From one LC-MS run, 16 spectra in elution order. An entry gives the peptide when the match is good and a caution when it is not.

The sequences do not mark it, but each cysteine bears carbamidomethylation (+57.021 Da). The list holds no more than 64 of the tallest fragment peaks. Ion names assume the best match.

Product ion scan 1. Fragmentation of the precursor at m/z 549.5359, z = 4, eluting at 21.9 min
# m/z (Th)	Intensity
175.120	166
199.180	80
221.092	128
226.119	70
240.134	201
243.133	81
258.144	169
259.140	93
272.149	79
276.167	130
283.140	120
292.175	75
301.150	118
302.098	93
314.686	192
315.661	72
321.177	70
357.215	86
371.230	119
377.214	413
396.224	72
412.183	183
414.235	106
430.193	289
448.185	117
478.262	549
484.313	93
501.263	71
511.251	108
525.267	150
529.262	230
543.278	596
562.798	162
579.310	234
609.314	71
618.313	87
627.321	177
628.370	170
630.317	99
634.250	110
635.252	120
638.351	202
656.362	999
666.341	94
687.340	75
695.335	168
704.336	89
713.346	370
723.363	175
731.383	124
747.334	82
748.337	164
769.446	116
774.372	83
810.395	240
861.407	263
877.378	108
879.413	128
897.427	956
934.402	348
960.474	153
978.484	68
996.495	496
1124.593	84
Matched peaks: 175.12 -> y1 | 240.13 -> int. KE-18 | 243.13 -> int. EL | 258.14 -> int. KE | 259.14 -> y2-17 | 276.17 -> y2 | 283.14 -> b3-18 | 301.15 -> b3 | 302.10 -> int. GN[Deamidated]E | 357.22 -> int. EKV | 371.23 -> int. KEL | 377.21 -> y3 | 412.18 -> b4-18 | 430.19 -> b4 | 478.26 -> y4 | 484.31 -> int. KELL | 525.27 -> b5-18 | 543.28 -> b5 | 562.80 -> y11^2+ | 579.31 -> y5 | 618.31 -> y12-18^2+ | 627.32 -> y12^2+ | 628.37 -> a6 | 638.35 -> b6-18 | 656.36 -> b6 | 666.34 -> y6 | 704.34 -> y14-18^2+ | 713.35 -> y14^2+ | 723.36 -> y7 | 769.45 -> b7 | 810.40 -> y8 | 879.41 -> y9-18 | 897.43 -> y9 | 978.48 -> y10-18 | 996.50 -> y10 | 1124.59 -> y11
Top hit: GDKELLIGN[Deamidated]EKVSSGSTTTTR via the M+1 peak (0.90)

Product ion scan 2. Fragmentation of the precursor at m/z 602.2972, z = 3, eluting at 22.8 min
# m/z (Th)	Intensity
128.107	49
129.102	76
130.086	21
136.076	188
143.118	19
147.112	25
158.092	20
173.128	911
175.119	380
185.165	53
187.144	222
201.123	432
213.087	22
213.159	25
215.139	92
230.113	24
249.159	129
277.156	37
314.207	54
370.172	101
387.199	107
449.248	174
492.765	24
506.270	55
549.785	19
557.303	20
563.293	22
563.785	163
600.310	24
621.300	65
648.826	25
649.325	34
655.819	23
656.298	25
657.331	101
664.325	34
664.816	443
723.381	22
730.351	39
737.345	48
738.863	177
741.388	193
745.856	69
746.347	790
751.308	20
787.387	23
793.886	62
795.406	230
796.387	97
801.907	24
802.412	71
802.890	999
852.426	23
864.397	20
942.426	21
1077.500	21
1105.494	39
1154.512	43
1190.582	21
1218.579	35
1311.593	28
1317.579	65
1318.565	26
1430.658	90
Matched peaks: 136.08 -> immonium Y | 158.09 -> y1-17 | 173.13 -> a2 | 175.12 -> y1 | 185.17 -> int. VI-28 | 201.12 -> b2 | 213.09 -> int. PD | 213.16 -> int. VI | 249.16 -> int. IY-28 | 277.16 -> int. IY | 314.21 -> b3 | 370.17 -> y3-17 | 387.20 -> y3 | 449.25 -> y8^2+ | 557.30 -> y5 | 563.79 -> y10^2+ | 621.30 -> y11^2+ | 656.30 -> y12-17^2+ | 664.82 -> y12^2+ | 723.38 -> y7-18 | 737.35 -> y13-18^2+ | 741.39 -> y7 | 746.35 -> y13^2+ | 793.89 -> y14-18^2+ | 802.89 -> y14^2+ | 852.43 -> y15^2+ | 1311.59 -> y12-17
Top hit: TVIYSDNDRPSGIPDR (0.75)

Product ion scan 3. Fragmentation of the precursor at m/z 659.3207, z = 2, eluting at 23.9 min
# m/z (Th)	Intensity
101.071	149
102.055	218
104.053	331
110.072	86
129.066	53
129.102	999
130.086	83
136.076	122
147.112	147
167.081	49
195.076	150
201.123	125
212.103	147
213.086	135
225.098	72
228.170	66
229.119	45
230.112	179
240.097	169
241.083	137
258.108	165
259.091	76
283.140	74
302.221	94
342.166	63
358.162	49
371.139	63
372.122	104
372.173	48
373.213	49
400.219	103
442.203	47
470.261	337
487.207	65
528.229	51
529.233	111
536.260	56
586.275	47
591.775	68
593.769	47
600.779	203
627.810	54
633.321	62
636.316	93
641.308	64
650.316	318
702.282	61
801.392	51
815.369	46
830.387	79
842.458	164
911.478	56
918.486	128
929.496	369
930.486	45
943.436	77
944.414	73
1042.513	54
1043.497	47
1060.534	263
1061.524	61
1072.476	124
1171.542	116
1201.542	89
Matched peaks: 101.07 -> a1 | 102.06 -> immonium E | 104.05 -> immonium M | 129.10 -> y1-18 | 130.09 -> y1-17 | 147.11 -> y1 | 201.12 -> int. DL-28 | 228.17 -> y2-18 | 229.12 -> int. DL | 230.11 -> a2 | 240.10 -> b2-18 | 241.08 -> b2-17 | 258.11 -> b2 | 358.16 -> int. DLE | 371.14 -> b3-18 | 372.12 -> b3-17 | 528.23 -> b9-17^2+ | 586.28 -> b10^2+ | 650.32 -> precursor-18^2+ | 702.28 -> b6-17 | 815.37 -> b7-17 | 842.46 -> y7 | 911.48 -> y8-18 | 929.50 -> y8 | 943.44 -> b8-18 | 944.41 -> b8-17 | 1042.51 -> y9-18 | 1043.50 -> y9-17 | 1060.53 -> y9 | 1072.48 -> b9 | 1171.54 -> b10
Top hit: QEMSKDLEE[Dehydrated]VK (0.60); else QEMSKDLE[Dehydrated]EVK (0.15)
Positional isomers that this scan does not fully resolve.

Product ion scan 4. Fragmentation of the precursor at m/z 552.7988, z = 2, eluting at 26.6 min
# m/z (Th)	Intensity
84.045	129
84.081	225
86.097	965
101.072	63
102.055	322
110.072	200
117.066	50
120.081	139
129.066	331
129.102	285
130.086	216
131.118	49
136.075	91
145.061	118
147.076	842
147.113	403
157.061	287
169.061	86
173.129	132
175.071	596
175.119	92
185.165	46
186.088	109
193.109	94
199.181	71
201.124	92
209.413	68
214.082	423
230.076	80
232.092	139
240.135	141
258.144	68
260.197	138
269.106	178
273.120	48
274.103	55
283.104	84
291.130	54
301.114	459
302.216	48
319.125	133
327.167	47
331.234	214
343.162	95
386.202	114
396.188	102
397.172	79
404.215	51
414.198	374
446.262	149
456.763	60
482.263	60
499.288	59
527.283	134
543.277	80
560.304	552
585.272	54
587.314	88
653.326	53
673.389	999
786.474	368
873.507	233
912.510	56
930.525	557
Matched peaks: 84.08 -> immonium K-17 | 86.10 -> immonium L/I | 117.07 -> int. SG-28 | 129.10 -> y1-18 | 130.09 -> y1-17 | 145.06 -> int. SG | 147.08 -> a2 | 147.11 -> y1 | 157.06 -> b2-18 | 173.13 -> int. SL-28 | 175.07 -> b2 | 201.12 -> int. SL | 214.08 -> b3-18 | 230.08 -> int. NN[Deamidated] | 232.09 -> b3 | 240.14 -> int. GSL-18 | 258.14 -> int. GSL | 260.20 -> y2 | 291.13 -> a4 | 301.11 -> b4-18 | 319.13 -> b4 | 331.23 -> y3 | 343.16 -> int. LNN[Deamidated] | 414.20 -> b5-18 | 446.26 -> y4 | 456.76 -> y9-18^2+ | 527.28 -> b6-18 | 543.28 -> y5-17 | 560.30 -> y5 | 673.39 -> y6 | 786.47 -> y7 | 873.51 -> y8 | 912.51 -> y9-18 | 930.53 -> y9
Top hit: SSGSLLNN[Deamidated]AIK (0.98)

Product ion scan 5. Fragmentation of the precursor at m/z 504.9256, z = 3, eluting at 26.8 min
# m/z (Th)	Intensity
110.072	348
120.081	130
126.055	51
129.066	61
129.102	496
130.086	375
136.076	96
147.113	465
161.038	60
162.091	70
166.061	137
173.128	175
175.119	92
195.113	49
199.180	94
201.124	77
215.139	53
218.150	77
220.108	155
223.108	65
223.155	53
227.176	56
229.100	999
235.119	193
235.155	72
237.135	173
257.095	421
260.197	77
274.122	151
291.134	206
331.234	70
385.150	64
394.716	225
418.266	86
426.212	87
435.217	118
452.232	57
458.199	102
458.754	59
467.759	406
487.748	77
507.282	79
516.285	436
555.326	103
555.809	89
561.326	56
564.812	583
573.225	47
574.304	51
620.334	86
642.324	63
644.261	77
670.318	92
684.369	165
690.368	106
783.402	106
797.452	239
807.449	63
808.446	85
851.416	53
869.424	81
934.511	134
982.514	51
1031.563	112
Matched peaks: 110.07 -> immonium H | 129.10 -> y1-18 | 130.09 -> y1-17 | 147.11 -> y1 | 195.11 -> int. PP | 201.12 -> y4-17^2+ | 215.14 -> int. TI | 235.12 -> int. PH | 260.20 -> y2 | 274.12 -> b2 | 385.15 -> b3 | 418.27 -> y4 | 458.75 -> y8-18^2+ | 467.76 -> y8^2+ | 507.28 -> y9-18^2+ | 516.29 -> y9^2+ | 555.33 -> y5 | 555.81 -> y10-18^2+ | 564.81 -> y10^2+ | 620.33 -> y11^2+ | 684.37 -> y6 | 797.45 -> y7 | 934.51 -> y8 | 1031.56 -> y9
Top hit: CLQ[Ammonia-loss]PPHIEHGTIK (0.75)

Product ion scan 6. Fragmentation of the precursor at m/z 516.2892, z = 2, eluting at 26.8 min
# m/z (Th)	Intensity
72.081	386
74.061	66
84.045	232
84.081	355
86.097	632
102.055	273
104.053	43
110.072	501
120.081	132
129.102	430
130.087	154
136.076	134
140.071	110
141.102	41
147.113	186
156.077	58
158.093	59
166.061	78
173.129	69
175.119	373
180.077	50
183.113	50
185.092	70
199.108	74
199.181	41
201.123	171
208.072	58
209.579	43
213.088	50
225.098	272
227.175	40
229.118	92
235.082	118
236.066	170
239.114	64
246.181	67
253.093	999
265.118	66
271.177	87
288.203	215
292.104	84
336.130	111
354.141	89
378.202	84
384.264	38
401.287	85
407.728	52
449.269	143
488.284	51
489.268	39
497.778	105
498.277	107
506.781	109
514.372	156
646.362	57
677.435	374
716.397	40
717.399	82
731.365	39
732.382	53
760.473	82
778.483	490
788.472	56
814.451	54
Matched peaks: 74.06 -> immonium T | 86.10 -> immonium L/I | 110.07 -> immonium H | 136.08 -> immonium Y | 158.09 -> y1-17 | 175.12 -> y1 | 199.18 -> int. LI-28 | 225.10 -> a2 | 227.18 -> int. LI | 235.08 -> b2-18 | 239.11 -> int. HT | 253.09 -> b2 | 265.12 -> int. TY | 271.18 -> y2-17 | 288.20 -> y2 | 336.13 -> b3-18 | 354.14 -> b3 | 378.20 -> int. TYL | 384.26 -> y3-17 | 401.29 -> y3 | 449.27 -> y7-18^2+ | 506.78 -> precursor-18^2+ | 514.37 -> y4 | 677.44 -> y5 | 760.47 -> y6-18 | 778.48 -> y6
Top hit: DHTYLILR via the M+1 peak (0.99)

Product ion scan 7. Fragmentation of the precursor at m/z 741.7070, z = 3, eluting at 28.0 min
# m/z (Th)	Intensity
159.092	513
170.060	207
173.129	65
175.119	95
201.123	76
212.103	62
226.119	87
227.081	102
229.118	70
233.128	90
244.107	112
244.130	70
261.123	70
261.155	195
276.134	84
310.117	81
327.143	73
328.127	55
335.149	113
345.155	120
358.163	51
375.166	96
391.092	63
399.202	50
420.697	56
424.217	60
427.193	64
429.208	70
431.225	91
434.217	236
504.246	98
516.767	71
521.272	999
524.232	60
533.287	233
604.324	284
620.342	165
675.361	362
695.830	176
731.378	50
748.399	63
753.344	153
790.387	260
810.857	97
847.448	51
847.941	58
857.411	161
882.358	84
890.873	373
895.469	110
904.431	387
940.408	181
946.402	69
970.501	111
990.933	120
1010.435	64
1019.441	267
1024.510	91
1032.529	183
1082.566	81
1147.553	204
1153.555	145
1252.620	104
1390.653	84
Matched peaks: 159.09 -> b3^2+ | 244.13 -> y2-17 | 261.16 -> y2 | 358.16 -> int. VEE | 375.17 -> int. PYN | 420.70 -> b8-17^2+ | 424.22 -> y3 | 427.19 -> int. PNSQ | 429.21 -> b8^2+ | 431.23 -> b4 | 504.25 -> y4-17 | 521.27 -> y4 | 620.34 -> y5 | 731.38 -> y6-17 | 748.40 -> y6 | 857.41 -> b8 | 895.47 -> y7 | 970.50 -> b9 | 1024.51 -> y8 | 1153.56 -> y9 | 1252.62 -> y10
Top hit: TSKNPNSQIVEEFQVPYNK via the M+1 peak (0.99)

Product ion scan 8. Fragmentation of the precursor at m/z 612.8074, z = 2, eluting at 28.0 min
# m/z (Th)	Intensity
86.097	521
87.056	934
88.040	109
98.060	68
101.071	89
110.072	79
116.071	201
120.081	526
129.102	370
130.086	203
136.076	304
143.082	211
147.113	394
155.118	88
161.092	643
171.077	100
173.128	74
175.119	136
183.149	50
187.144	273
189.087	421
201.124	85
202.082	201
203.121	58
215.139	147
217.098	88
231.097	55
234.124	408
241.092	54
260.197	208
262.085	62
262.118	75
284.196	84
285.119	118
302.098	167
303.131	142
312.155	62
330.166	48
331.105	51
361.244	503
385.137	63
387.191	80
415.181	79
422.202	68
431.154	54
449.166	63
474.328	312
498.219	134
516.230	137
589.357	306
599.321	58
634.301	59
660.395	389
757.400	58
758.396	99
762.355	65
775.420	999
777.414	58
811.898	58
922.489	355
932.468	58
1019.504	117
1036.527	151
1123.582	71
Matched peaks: 86.10 -> immonium L/I | 87.06 -> immonium N | 88.04 -> immonium D | 120.08 -> immonium F | 129.10 -> y1-18 | 130.09 -> y1-17 | 147.11 -> y1 | 161.09 -> a2 | 171.08 -> b2-18 | 187.14 -> int. IT-28 | 189.09 -> b2 | 202.08 -> int. SN | 215.14 -> int. IT | 234.12 -> int. NF-28 | 260.20 -> y2 | 262.12 -> int. NF | 285.12 -> b3-18 | 302.10 -> int. N[Deamidated]AD | 303.13 -> b3 | 312.16 -> int. DIT-18 | 330.17 -> int. DIT | 361.24 -> y3 | 415.18 -> int. N[Deamidated]ADI | 449.17 -> int. FN[Deamidated]AD | 474.33 -> y4 | 589.36 -> y5 | 660.40 -> y6 | 758.40 -> y7-17 | 775.42 -> y7 | 922.49 -> y8 | 1019.50 -> y9-17 | 1036.53 -> y9
Top hit: TSNFN[Deamidated]ADITLK (0.99)

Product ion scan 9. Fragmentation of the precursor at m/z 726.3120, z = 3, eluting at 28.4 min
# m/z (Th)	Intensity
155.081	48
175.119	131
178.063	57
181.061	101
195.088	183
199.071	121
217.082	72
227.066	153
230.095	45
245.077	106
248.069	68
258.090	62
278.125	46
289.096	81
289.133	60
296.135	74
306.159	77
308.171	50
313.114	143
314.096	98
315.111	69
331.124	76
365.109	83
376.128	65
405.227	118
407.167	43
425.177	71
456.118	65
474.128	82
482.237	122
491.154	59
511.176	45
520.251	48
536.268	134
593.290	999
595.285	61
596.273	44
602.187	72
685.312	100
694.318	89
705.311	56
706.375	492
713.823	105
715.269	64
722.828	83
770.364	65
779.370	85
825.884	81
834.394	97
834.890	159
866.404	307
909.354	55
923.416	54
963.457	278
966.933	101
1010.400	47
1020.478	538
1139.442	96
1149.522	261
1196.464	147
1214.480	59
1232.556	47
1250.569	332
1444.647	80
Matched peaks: 155.08 -> int. GP | 175.12 -> y1 | 195.09 -> int. GH | 217.08 -> a2 | 227.07 -> b2-18 | 230.10 -> int. PC-28 | 245.08 -> b2 | 248.07 -> int. SC | 258.09 -> int. PC | 278.13 -> int. GHT-18 | 289.10 -> int. CQ | 289.13 -> y2-17 | 296.14 -> int. GHT | 306.16 -> y2 | 308.17 -> int. LGH | 314.10 -> b3-18 | 315.11 -> int. GPC | 376.13 -> int. SCQ | 405.23 -> y3 | 425.18 -> int. GHTE | 474.13 -> b4-18 | 482.24 -> y8^2+ | 491.15 -> int. DSCQ | 536.27 -> y4 | 593.29 -> y5 | 602.19 -> b5-18 | 685.31 -> y12-18^2+ | 694.32 -> y12^2+ | 706.38 -> y6 | 713.82 -> y13-18^2+ | 715.27 -> b6-18 | 722.83 -> y13^2+ | 770.36 -> y14-18^2+ | 779.37 -> y14^2+ | 834.39 -> y15-18^2+ | 834.89 -> y15-17^2+ | 866.40 -> y7 | 909.35 -> b8-18 | 923.42 -> y16^2+ | 963.46 -> y8 | 966.93 -> y17^2+ | 1010.40 -> b9-18 | 1020.48 -> y9 | 1139.44 -> b10-18 | 1149.52 -> y10 | 1196.46 -> b11-18 | 1214.48 -> b11 | 1232.56 -> y11-18 | 1250.57 -> y11 | 1444.65 -> y13
Top hit: EDSCQLGHTEGPCLGMVMR (0.75)

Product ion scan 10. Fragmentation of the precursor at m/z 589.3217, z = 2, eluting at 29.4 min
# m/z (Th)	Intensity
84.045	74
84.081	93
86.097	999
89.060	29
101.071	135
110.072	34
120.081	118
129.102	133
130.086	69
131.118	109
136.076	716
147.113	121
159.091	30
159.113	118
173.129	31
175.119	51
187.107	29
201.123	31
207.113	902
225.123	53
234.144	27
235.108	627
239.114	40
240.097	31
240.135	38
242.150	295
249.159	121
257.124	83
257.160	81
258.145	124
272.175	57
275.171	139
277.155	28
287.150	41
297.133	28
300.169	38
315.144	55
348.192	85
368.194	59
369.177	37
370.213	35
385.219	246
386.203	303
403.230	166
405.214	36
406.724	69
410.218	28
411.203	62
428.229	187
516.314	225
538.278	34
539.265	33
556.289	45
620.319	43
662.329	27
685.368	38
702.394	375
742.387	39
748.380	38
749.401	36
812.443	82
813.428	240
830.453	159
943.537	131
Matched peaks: 84.05 -> immonium Q-17 | 84.08 -> immonium K-17 | 86.10 -> immonium L/I | 101.07 -> immonium Q | 129.10 -> y1-18 | 130.09 -> y1-17 | 136.08 -> immonium Y | 147.11 -> y1 | 159.09 -> immonium W | 207.11 -> a2 | 235.11 -> b2 | 242.15 -> int. LQ | 249.16 -> int. YL-28 | 257.12 -> int. QQ | 257.16 -> y2-18 | 258.15 -> y2-17 | 272.18 -> int. WI-28 | 275.17 -> y2 | 277.16 -> int. YL | 287.15 -> int. QW-28 | 300.17 -> int. WI | 315.14 -> int. QW | 348.19 -> b3 | 385.22 -> y3-18 | 386.20 -> y3-17 | 403.23 -> y3 | 405.21 -> int. YLQ | 428.23 -> int. LQW | 516.31 -> y4 | 556.29 -> int. QWIQ | 662.33 -> b5 | 685.37 -> y5-17 | 702.39 -> y5 | 813.43 -> y6-17 | 830.45 -> y6 | 943.54 -> y7
Top hit: AYLQWIQQK (0.75)

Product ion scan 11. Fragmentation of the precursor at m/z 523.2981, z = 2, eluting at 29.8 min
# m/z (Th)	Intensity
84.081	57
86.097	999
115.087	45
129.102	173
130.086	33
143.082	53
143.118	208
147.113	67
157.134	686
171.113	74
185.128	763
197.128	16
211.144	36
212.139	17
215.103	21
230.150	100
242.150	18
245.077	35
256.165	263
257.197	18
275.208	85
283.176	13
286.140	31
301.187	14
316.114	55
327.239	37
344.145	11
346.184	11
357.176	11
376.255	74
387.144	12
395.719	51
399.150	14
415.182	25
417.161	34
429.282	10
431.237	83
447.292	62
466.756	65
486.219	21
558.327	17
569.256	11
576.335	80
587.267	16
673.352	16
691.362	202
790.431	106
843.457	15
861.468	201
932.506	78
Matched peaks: 84.08 -> immonium K-17 | 86.10 -> immonium L/I | 115.09 -> int. AA-28 | 129.10 -> y1-18 | 130.09 -> y1-17 | 143.08 -> int. AA | 143.12 -> int. AV-28 | 147.11 -> y1 | 157.13 -> a2 | 171.11 -> int. AV | 185.13 -> b2 | 212.14 -> int. TK-18 | 215.10 -> int. VD | 230.15 -> int. TK | 242.15 -> int. AAV | 245.08 -> int. DE | 256.17 -> b3 | 257.20 -> y2-18 | 275.21 -> y2 | 283.18 -> int. ATK-18 | 286.14 -> int. AVD | 301.19 -> int. ATK | 316.11 -> int. DEA | 344.15 -> int. VDE | 346.18 -> y6^2+ | 357.18 -> int. AAVD | 376.26 -> y3 | 395.72 -> y7^2+ | 415.18 -> int. AVDE | 417.16 -> int. DEAT | 429.28 -> y4-18 | 431.24 -> y8^2+ | 447.29 -> y4 | 466.76 -> y9^2+ | 558.33 -> y5-18 | 576.34 -> y5 | 673.35 -> y6-18 | 691.36 -> y6 | 790.43 -> y7 | 843.46 -> y8-18 | 861.47 -> y8 | 932.51 -> y9
Top hit: LAAVDEATKK (0.99)

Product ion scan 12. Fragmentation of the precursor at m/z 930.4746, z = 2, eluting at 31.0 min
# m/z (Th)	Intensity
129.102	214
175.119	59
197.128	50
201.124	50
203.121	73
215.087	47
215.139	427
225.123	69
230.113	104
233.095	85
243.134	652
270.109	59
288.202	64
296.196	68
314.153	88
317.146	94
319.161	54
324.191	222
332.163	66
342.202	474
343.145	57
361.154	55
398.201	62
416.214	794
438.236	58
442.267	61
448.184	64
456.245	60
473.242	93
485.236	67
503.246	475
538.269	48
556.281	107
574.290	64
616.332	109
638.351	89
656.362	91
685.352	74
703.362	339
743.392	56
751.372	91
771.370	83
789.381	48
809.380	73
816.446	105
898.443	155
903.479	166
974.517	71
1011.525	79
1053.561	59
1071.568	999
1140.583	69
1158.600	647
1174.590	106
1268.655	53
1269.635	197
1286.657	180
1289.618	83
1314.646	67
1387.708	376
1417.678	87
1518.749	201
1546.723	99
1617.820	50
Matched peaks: 175.12 -> y1 | 296.20 -> b3-17 | 442.27 -> b4 | 574.29 -> b10-18^2+ | 685.35 -> b6 | 751.37 -> y6 | 898.44 -> y7 | 1011.53 -> y8 | 1174.59 -> y9 | 1289.62 -> y10 | 1417.68 -> y11 | 1546.72 -> y12
Top hit: ALKEQDYIFGNYIER via the M+1 peak (0.90)

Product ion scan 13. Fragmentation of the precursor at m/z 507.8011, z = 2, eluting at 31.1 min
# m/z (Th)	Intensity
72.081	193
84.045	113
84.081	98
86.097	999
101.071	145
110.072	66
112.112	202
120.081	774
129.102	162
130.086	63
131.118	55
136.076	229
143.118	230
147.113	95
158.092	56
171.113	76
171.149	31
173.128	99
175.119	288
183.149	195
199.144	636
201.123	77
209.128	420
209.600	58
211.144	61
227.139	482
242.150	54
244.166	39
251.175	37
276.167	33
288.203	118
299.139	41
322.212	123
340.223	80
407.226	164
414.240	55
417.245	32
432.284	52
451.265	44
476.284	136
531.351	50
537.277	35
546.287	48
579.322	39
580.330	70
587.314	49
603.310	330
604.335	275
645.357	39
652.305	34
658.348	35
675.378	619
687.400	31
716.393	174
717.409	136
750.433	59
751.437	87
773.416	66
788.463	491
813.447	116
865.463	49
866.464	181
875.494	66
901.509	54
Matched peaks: 84.05 -> immonium Q-17 | 86.10 -> immonium L/I | 101.07 -> immonium Q | 112.11 -> a1 | 158.09 -> y1-17 | 173.13 -> int. SL-28 | 175.12 -> y1 | 199.14 -> a2 | 201.12 -> int. SL | 209.13 -> b2-18 | 227.14 -> b2 | 276.17 -> y2 | 322.21 -> b3-18 | 340.22 -> b3 | 476.28 -> y4 | 587.31 -> y5-17 | 604.34 -> y5 | 658.35 -> y6-17 | 675.38 -> y6 | 788.46 -> y7 | 875.49 -> y8
Top hit: [Delta:H(2)C(2)]-ISLAQSLTR (0.85)

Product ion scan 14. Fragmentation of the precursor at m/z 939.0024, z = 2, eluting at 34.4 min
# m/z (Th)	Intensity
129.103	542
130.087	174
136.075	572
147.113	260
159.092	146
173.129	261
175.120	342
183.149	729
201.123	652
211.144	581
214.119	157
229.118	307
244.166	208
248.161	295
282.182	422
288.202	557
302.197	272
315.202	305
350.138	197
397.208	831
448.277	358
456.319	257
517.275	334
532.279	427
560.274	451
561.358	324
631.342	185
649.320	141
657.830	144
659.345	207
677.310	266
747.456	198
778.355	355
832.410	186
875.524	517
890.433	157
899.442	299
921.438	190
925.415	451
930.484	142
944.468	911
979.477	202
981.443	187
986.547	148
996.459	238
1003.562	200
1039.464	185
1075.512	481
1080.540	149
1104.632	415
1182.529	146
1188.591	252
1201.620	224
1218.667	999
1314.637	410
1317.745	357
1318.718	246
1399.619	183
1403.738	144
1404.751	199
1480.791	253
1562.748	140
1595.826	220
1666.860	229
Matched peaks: 129.10 -> y1-18 | 130.09 -> y1-17 | 136.08 -> immonium Y | 147.11 -> y1 | 173.13 -> int. LS-28 | 183.15 -> a2 | 201.12 -> int. LS | 211.14 -> b2 | 214.12 -> int. VN | 248.16 -> y2 | 282.18 -> b3 | 350.14 -> int. ADY | 397.21 -> b4 | 448.28 -> y4 | 532.28 -> a5 | 560.27 -> b5 | 561.36 -> y5 | 631.34 -> a6 | 659.35 -> b6 | 747.46 -> y7 | 875.52 -> y9 | 930.48 -> precursor-17^2+ | 986.55 -> y10-17 | 1003.56 -> y10 | 1104.63 -> y11 | 1201.62 -> y12-17 | 1218.67 -> y12 | 1317.75 -> y13 | 1480.79 -> y14 | 1595.83 -> y15 | 1666.86 -> y16
Top hit: PLADYVNTQGASVLSLTK (0.99)

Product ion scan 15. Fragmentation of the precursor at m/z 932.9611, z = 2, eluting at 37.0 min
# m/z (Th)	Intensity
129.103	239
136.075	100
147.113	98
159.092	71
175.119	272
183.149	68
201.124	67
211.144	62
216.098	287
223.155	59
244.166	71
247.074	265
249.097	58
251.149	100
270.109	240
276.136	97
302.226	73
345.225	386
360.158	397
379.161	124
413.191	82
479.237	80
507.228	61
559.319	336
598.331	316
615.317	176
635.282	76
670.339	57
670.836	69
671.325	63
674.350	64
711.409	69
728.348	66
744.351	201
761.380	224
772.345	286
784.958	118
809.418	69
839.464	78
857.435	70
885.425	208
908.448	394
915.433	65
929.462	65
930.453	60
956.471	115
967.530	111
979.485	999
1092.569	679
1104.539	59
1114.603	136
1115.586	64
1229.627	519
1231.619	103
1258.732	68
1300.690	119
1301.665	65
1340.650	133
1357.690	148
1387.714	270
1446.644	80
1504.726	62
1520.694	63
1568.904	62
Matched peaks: 175.12 -> y1 | 223.16 -> int. HL-28 | 247.07 -> b2 | 251.15 -> int. HL | 276.14 -> int. FQ | 345.23 -> y3 | 360.16 -> b3 | 413.19 -> int. FQH | 507.23 -> b4 | 559.32 -> y5 | 615.32 -> y11^2+ | 635.28 -> b5 | 670.34 -> y12-18^2+ | 670.84 -> y12-17^2+ | 674.35 -> y6 | 744.35 -> y7-17 | 761.38 -> y7 | 772.35 -> b6 | 809.42 -> y14^2+ | 857.44 -> a7 | 885.43 -> b7 | 908.45 -> y8 | 956.47 -> b8 | 979.49 -> y9 | 1092.57 -> y10 | 1229.63 -> y11 | 1340.65 -> y12-17 | 1357.69 -> y12
Top hit: MDIFQHLAFSDVDVAR via the M+1 peak (0.99)

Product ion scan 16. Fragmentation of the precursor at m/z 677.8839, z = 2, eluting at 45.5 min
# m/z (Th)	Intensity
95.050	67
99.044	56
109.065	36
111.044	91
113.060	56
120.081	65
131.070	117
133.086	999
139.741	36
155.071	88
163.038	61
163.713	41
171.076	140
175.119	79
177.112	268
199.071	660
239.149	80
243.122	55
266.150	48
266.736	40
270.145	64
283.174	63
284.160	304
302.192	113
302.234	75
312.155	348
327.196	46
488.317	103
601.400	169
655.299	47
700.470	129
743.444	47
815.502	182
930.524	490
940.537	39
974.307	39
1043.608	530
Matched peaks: 171.08 -> a2 | 175.12 -> y1 | 199.07 -> b2 | 284.16 -> a3 | 312.16 -> b3 | 488.32 -> y4 | 601.40 -> y5 | 655.30 -> b6 | 700.47 -> y6 | 815.50 -> y7 | 930.52 -> y8 | 1043.61 -> y9
Top hit: [Delta:H(2)C(2)]-DGIIDDVISLIR (0.85)

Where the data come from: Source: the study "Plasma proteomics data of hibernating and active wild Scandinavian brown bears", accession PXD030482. Sample species: Ursus arctos arctos. The sample: material: blood plasma (EDTA); extract: 50K MWCO filter permeate. Proteolytic enzyme: trypsin. The instrument in this experiment was Q Exactive HF; ions were fragmented by HCD.